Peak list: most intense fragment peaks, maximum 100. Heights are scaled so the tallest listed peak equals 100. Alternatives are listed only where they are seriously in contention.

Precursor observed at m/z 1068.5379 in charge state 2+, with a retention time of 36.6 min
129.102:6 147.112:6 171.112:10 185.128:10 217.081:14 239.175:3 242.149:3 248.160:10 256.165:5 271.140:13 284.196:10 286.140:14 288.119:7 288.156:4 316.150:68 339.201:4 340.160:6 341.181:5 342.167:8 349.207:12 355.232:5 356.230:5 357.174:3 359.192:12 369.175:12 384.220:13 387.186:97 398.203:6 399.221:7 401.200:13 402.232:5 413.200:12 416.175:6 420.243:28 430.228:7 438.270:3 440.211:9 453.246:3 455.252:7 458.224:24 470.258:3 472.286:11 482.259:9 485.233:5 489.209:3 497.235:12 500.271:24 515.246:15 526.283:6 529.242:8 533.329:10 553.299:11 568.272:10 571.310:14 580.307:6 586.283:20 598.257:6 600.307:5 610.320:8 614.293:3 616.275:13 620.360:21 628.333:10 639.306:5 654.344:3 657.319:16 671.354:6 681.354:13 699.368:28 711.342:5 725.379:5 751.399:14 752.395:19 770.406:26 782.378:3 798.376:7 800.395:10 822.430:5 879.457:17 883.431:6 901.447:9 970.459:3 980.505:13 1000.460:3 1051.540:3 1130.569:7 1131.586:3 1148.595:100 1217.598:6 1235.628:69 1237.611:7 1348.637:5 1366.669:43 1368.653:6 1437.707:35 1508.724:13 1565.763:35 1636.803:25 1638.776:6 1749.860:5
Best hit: TDVAIAGAAMSPATGAMSIATTK, probability 0.99
Modified residues: none
Elemental formula: C89H154N24O32S2
Calculated mass: 2135.0602 Da
Error: +0.5 ppm
Bonds covered: 21 of 22
Measured neutral mass: 2135.061 Da
Residues the ladder does not order: T1-D2
Labelled peaks:
y12 1148.60
b4 387.19
y13 1235.63
b3 316.15
y14 1366.67
y15 1437.71
y17 1565.76
b8 699.37
y4 420.24
b9 770.41
y18 1636.80
b5 500.27
y6 620.36
b9-H2O 752.40
y9 879.46
y7 751.40
b6 571.31
int(DVA) 286.14
b2 217.08
b8-H2O 681.35
y16 1508.72
y10 980.51
int(AGAA) 271.14
y3 349.21
b4-H2O 369.18
a4 359.19
b6-H2O 553.30
int(VA) 171.11
b7 628.33
y5 533.33
int(AI) 185.13
y2 248.16
int(VAI) 284.20
b5-H2O 482.26
b10 901.45
int(PATGAM) 529.24
b7-H2O 610.32
int(DVAI) 399.22
y1 147.11
y1-H2O 129.10
b10-H2O 883.43
int(PATGA) 398.20
y4-H2O 402.23
int(VAIA) 355.23
y8 822.43
int(AIA) 256.17
a3 288.16
b11-H2O 970.46
int(IAG) 242.15
y11 1051.54
int(SPAT) 357.17

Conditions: The sample analysed here came from Homo sapiens. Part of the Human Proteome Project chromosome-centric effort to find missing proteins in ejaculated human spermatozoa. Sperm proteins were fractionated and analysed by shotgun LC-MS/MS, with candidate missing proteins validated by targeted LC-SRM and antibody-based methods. The sample: material: ejaculated spermatozoa. Protease: trypsin. Fragmentation = HCD.